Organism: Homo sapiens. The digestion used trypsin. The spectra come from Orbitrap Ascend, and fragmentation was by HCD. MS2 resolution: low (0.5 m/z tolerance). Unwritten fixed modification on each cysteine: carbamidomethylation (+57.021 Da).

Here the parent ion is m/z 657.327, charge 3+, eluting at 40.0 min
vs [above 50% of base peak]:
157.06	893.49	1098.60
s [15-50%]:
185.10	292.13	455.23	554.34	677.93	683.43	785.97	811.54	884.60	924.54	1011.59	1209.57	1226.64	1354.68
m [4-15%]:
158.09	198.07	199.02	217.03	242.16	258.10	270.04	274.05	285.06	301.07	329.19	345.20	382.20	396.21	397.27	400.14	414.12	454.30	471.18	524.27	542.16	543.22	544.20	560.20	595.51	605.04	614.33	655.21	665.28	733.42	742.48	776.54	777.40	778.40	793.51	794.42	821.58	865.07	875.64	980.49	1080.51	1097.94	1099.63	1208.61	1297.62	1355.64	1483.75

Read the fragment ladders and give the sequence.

With a charge of 3+, the precursor at m/z 657.327 amounts to 1968.959 Da as a neutral molecule.

Series: y; read from: C-terminus; start: water plus a proton (19.018):
y2 292.13: +273.11 = tentatively C(+57.02) + L/I, or S + W, order unknown
y3 455.23: +163.10 = Y
y4 554.34: +99.11 = V
y5 683.43: +129.09 = E
y6 811.54: +128.11 = K/Q
y7 924.54: +113.00 = L/I
y8 1011.59: +87.05 = S
y9 1098.60: +87.01 = S
y10 1226.64: +128.04 = K/Q
y11 1297.62: +70.98 = A
y12 1354.68: +57.06 = G
y13 1483.75: +129.07 = E
Delta (MH+ - last y): 486.22 = an unassigned stretch

The b-ion series, read from the N-terminus, with a start of 1.007 (one proton):
b2 185.10: +184.09 = tentatively A + L/I, or P + S, order unknown
b3 242.16: +57.06 = G
b4 329.19: +87.03 = S
b5 400.14: +70.95 = A

Between the cleavages of b 400.14 and y 1483.75, by the precursor mass: 87.08 = S

Sequence with mass gaps: <gap 184.09>GSASEGA(K/Q)SSL(K/Q)EVY<gap 273.11>. L stands for leucine or isoleucine, which have the same mass.

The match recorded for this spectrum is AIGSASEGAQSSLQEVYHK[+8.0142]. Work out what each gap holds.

AI weighs 184.121, for the gap of 184.09.
HK[+8.0142] weighs 273.168, for the gap of 273.11.
The whole peptide comes to 1968.963 Da, against 1968.959 measured.

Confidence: 0.99
Fragment assignments: {"y2": 292.13, "y3": 455.23, "y4": 554.34, "y5": 683.43, "y6": 811.54, "y7": 924.54, "y8": 1011.59, "y9": 1098.60, "y10": 1226.64, "y11": 1297.62, "y12": 1354.68, "y12^2+": 677.93, "y13": 1483.75, "y13^2+": 742.48, "y14^2+": 785.97, "y15^2+": 821.58, "y16^2+": 865.07, "y17^2+": 893.49, "b2": 185.10, "b3": 242.16, "b4": 329.19, "b5": 400.14, "y5-H2O": 665.28, "y6-H2O": 793.51, "y6-NH3": 794.42, "y10-H2O": 1208.61, "y10-NH3": 1209.57, "y10-H2O^2+": 605.04, "y13-H2O^2+": 733.42, "y17-H2O^2+": 884.60, "b5-H2O": 382.20, "b11-H2O^2+": 471.18, "a2": 157.06, "y9 M+1": 1099.63, "y12 M+1": 1355.64}